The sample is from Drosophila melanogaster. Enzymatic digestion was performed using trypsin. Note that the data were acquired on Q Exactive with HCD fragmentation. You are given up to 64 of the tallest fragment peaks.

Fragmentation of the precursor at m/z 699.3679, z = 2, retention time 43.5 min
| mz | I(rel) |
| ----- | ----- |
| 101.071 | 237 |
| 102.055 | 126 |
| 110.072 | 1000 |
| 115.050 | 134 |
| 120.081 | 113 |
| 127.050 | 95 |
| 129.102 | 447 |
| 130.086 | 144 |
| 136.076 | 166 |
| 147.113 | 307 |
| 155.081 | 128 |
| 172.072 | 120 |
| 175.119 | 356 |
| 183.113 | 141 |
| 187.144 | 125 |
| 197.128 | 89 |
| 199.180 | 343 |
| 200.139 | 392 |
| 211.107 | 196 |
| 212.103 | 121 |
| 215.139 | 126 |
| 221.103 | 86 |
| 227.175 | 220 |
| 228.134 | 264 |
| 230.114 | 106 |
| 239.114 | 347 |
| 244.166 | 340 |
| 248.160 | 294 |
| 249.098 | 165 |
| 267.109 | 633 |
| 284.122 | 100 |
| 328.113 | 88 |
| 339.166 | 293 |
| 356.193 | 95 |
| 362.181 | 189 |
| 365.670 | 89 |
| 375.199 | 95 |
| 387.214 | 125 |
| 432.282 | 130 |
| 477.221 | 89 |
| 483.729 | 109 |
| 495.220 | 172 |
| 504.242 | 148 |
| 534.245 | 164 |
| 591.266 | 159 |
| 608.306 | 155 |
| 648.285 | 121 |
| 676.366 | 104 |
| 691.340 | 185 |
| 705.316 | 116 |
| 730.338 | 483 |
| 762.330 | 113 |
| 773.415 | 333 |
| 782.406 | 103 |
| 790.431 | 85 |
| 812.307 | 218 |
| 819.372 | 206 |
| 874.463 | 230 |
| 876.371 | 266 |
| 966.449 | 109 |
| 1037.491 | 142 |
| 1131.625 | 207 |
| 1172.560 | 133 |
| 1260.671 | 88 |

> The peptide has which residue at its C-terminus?
The residue is lysine (K).

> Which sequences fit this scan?
HELDITQEALTK (prob. 0.99)

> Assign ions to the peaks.
imm H at 110.072; b2 at 267.109; y1-H2O at 129.102; a2 at 239.114; y1 at 147.113; y2 at 248.160; imm Q at 101.071; y10 at 1131.625; b3-H2O at 362.181; b6-H2O at 691.340; b4 at 495.220; b2-H2O at 249.098; b5 at 608.306; y1-NH3 at 130.086; b9 at 1037.491; y4 at 432.282; imm E at 102.055; b8 at 966.449; b8++ at 483.729; y11 at 1260.671; y7 at 790.431

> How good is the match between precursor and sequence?
Calculation gives m/z 699.3672, hence an error of +1.0 ppm.

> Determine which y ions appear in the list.
y1, y2, y4, y7, y10 and y11.

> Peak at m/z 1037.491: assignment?
Ion: b9. m/z: 1037.491. Corresponds to the first 9 residues (HELDITQEA), charge 1+.

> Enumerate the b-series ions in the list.
b2, b4, b5, b8 and b9.